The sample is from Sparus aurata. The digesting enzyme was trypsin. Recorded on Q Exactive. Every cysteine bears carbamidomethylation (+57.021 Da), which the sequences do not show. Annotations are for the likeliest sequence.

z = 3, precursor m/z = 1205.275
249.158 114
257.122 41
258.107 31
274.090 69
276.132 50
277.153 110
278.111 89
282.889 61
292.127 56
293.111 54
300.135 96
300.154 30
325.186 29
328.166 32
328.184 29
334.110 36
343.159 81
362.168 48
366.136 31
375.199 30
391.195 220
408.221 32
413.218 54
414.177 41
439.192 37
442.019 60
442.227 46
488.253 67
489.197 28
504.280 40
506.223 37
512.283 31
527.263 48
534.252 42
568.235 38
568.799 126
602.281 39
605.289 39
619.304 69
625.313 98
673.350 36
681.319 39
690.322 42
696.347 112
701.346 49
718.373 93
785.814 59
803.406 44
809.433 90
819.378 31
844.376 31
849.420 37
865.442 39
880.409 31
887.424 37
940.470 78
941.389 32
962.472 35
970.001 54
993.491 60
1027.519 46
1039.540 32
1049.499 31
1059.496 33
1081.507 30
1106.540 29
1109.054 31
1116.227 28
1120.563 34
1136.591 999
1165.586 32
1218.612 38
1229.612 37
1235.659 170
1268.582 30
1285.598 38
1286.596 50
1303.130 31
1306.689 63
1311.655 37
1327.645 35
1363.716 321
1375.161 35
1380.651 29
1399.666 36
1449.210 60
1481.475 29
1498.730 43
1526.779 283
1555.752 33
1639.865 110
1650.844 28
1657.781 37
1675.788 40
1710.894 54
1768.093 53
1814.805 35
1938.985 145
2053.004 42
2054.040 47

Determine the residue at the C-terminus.
Arginine [R].

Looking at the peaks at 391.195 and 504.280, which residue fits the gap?
Here the gap is 113.085, a match for leucine or isoleucine (L/I) with its residue mass of 113.084.

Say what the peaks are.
[(488.25, "y4"), (625.31, "y5"), (696.35, "y6"), (809.43, "y7"), (940.47, "y8"), (1039.54, "y9"), (1136.59, "y10"), (568.80, "y10 2+"), (1235.66, "y11"), (1306.69, "y12"), (1363.72, "y13"), (1526.78, "y14"), (1639.87, "y15"), (1710.89, "y16"), (1938.99, "y18"), (970.00, "y18 2+"), (1229.61, "y22 2+"), (1375.16, "y24 2+"), (1555.75, "y27 2+"), (277.15, "b2"), (391.20, "b3"), (504.28, "b4"), (619.30, "b5"), (718.37, "b6"), (865.44, "b7"), (993.49, "b8"), (1285.60, "b10"), (1675.79, "b13"), (602.28, "b5-NH3"), (701.35, "b6-NH3"), (1268.58, "b10-NH3"), (1657.78, "b13-H2O"), (249.16, "a2"), (276.13, "internal FQ"), (278.11, "internal YN"), (292.13, "internal QY"), (293.11, "internal YE"), (300.14, "internal PMA"), (325.19, "internal GAVP"), (328.17, "internal PVM"), (328.18, "internal LDV"), (343.16, "internal NLD"), (362.17, "internal DVF"), (375.20, "internal VFQ"), (413.22, "internal PMAL"), (414.18, "internal NPMA"), (439.19, "internal FQY"), (442.23, "internal NLDV"), (506.22, "internal YNLD"), (512.28, "internal PVMLA"), (534.25, "internal QYEL"), (568.24, "internal FQYE"), (1286.60, "b10 13C")]

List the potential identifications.
LYNLDVFQYELYNPMALYGAVPVMLAHNAQR
ID confidence: 0.99

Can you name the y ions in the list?
y4, y5, y6, y7, y8, y9, y10, y11, y12, y13, y14, y15, y16, y18, y22, y24 and y27.

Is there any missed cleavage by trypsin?
No missed cleavages.